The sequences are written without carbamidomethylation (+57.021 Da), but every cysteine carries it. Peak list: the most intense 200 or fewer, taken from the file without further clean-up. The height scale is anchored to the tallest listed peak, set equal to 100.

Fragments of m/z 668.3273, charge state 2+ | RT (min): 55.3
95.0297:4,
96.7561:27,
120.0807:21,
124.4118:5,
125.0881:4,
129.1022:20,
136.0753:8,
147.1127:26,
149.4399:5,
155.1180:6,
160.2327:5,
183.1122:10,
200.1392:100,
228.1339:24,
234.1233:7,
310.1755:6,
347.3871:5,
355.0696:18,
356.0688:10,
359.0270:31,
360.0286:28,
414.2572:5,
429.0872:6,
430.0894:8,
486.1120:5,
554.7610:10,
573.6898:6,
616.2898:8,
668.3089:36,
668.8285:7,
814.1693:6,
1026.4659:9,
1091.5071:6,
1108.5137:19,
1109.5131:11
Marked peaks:
- 147.1127: y1
- 310.1755: y2
- 1108.5137: y9
- 554.7610: y9++
- 228.1339: b2
- 1026.4659: b9
- 129.1022: y1-H2O
- 200.1392: a2
- 136.0753: immonium Y
- 1109.5131: y9 M+1
Match: NIGCDRPVNYK (probable)
Modifications: only the fixed ones
Monoisotopic mass: 1334.6401 Da
Error: -0.1 ppm
Matched intensity: 45%
Bonds covered: 3 of 10

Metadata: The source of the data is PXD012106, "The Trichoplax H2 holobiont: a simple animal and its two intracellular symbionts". The origin of the sample is Trichoplax sp. H2. The sample: material: whole animals. Proteins were subjected to digestion with trypsin. These are HCD spectra acquired on Q Exactive.